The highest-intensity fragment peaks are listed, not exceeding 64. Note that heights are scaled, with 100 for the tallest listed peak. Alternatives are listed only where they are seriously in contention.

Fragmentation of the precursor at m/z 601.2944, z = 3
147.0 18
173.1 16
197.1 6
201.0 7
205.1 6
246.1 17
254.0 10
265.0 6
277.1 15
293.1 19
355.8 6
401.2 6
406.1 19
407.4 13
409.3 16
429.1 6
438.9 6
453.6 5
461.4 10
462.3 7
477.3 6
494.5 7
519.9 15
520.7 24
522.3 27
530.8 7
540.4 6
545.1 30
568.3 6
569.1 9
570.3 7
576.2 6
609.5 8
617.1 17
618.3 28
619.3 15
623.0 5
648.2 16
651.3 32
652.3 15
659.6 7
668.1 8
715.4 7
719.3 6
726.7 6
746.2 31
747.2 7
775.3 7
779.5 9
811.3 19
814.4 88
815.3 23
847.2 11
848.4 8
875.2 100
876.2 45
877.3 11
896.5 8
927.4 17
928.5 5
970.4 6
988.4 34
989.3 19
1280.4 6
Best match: RPM(ox)TDEEIYELYVK
Confidence: very high
Alternatives: nothing close
PTMs: oxidation on M3 | Formula: C80H124N18O27S | Mass error: +0.5 ppm | Matched intensity: 59% | Taxon: Filifactor alocis | Order taken from the database: R1-P2, T4-D5
Marked peaks: y1 (147.0) | b3^2+ (201.0) | y3^2+ (205.1) | y2 (246.1) | b2 (254.0) | b3 (401.2) | y3 (409.3) | b7-18^2+ (429.1) | b8^2+ (494.5) | y8-18^2+ (519.9) | y4 (522.3) | b9^2+ (576.2) | b5 (617.1) | y5 (651.3) | y5 13C (652.3) | b6 (746.2) | b6 13C (747.2) | y6 (814.4) | y6 13C (815.3) | b7 (875.2) | b7 13C (876.2) | y7 (927.4) | y7 13C (928.5) | b8-18 (970.4) | b8 (988.4) | b8 13C (989.3) | b10 (1280.4)

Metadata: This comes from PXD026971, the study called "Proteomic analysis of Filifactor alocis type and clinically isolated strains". Species: Filifactor alocis. Sample details: material: cells; medium: fastidious anaerobe agar; time: 3 days; extract: tryptic digest (PreOmics iST). The proteins had been digested by trypsin. Spectra were acquired by HCD fragmentation; the instrument was Orbitrap Fusion. Fragment tolerance: 0.5 m/z.